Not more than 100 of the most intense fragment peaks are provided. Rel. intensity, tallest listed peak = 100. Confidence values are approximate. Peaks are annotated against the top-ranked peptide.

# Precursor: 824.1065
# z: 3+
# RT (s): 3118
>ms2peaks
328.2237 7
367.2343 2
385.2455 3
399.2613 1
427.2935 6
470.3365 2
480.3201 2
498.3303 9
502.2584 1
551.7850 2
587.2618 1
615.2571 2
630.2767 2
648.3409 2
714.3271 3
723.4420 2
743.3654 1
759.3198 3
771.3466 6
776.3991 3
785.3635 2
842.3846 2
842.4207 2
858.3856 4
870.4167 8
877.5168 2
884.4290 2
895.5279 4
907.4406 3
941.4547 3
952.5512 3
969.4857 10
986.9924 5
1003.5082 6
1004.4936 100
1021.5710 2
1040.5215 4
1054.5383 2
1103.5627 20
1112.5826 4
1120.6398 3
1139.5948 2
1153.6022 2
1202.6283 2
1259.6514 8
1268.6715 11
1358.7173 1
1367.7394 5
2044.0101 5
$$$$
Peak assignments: 648.3409 -> y5+, 776.3991 -> y6+, 907.4406 -> y7+, 1004.4936 -> y8+, 1103.5627 -> y9+, 1202.6283 -> y10+, 1259.6514 -> y11+, 1358.7173 -> y12+, 986.9924 -> y18++, 2044.0101 -> y19+, 328.2237 -> b3+, 427.2935 -> b4+, 498.3303 -> b5+, 723.4420 -> b7+, 895.5279 -> b9+, 952.5512 -> b10+, 1112.5826 -> b11+, 1268.6715 -> b13+, 1367.7394 -> b14+, 480.3201 -> b5-H2O+, 877.5168 -> b9-H2O+, 470.3365 -> a5+, 615.2571 -> internal PQTAGC(cam), 630.2767 -> internal PMQC(cam)L, 759.3198 -> internal PMQC(cam)LQ(deam)
Hits:
- TLIVAPQTAGC(cam)VGVVPMQC(cam)LQ(deam)VK, probability 0.90
Mods: carbamidomethylation on C11, carbamidomethylation on C19 and deamidation on Q21
Elemental formula: C107H184N28O32S3
Calculated monoisotopic mass: 2469.2794 Da
Error: +7.4 ppm
Backbone bonds with an ion: 14 of 22
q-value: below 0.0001
From protein: DUF4377 domain-containing protein (D1632_09285, A0A3M7LDV6)
Protein positions: 41-63
Protein's organism: Chryseobacterium nematophagum
Observed mass: 2469.298 Da

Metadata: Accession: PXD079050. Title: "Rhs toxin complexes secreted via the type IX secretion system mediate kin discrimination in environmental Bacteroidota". organism=Chryseobacterium nematophagum. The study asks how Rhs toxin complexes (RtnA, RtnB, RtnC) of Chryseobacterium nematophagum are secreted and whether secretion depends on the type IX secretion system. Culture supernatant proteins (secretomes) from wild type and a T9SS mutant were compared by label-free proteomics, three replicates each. Sample details: material: culture supernatant (secreted proteins); genotype: wild type; time: overnight culture; extract: TCA precipitation. Digestion of the proteins employed trypsin. MS instrument: timsTOF HT.